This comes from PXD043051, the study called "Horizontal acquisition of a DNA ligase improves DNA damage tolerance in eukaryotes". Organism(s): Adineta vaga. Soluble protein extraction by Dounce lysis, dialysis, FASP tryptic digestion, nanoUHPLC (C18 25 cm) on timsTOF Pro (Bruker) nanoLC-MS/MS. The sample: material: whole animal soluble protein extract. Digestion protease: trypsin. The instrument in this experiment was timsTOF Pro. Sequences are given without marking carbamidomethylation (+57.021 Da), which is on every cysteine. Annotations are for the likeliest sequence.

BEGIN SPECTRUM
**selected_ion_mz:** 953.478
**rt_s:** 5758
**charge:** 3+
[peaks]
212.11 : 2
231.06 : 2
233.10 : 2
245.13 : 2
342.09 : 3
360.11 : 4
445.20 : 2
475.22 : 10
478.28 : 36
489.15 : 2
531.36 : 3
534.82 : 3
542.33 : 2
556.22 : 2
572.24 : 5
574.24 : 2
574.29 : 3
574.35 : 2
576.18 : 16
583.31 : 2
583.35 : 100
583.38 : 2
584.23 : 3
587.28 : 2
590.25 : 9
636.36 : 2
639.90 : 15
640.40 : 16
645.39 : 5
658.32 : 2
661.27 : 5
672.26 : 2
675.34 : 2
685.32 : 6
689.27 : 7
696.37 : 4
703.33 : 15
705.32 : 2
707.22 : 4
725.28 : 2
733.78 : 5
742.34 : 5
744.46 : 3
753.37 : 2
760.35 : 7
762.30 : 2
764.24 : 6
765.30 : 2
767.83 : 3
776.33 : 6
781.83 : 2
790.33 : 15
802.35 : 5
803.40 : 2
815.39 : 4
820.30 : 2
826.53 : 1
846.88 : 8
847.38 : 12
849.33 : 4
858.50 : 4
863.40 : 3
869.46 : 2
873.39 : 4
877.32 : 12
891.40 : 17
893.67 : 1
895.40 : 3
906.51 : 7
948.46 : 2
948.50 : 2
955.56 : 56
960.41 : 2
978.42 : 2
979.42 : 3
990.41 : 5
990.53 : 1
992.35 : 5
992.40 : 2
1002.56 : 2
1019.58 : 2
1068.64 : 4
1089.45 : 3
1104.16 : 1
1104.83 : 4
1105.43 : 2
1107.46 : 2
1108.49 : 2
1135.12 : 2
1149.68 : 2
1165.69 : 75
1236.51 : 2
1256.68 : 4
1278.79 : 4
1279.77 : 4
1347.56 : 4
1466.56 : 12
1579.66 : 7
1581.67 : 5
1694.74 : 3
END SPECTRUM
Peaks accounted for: 531.36 y5; 645.39 y6 +N; 744.46 y7 +V; 858.50 y8 +N; 955.56 y9 +P; 478.28 y9++; 1068.64 y10 +L; 534.82 y10++; 1165.69 y11 +P; 583.35 y11++; 639.90 y12++ +I; 574.35 y11-H2O++; 640.40 y12++ iso1
Candidates, best first:
1) (+42.01)-M(+15.99)LEDLGM(+15.99)DEEEDVIPLPNVNSAILK - highly likely
Mods: acetylation on the N-terminus, oxidation on M1 and oxidation on M7
Calculated mass: 2857.3613 Da
Explained intensity: 47%
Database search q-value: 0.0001
Precursor neutral mass: 2857.412 Da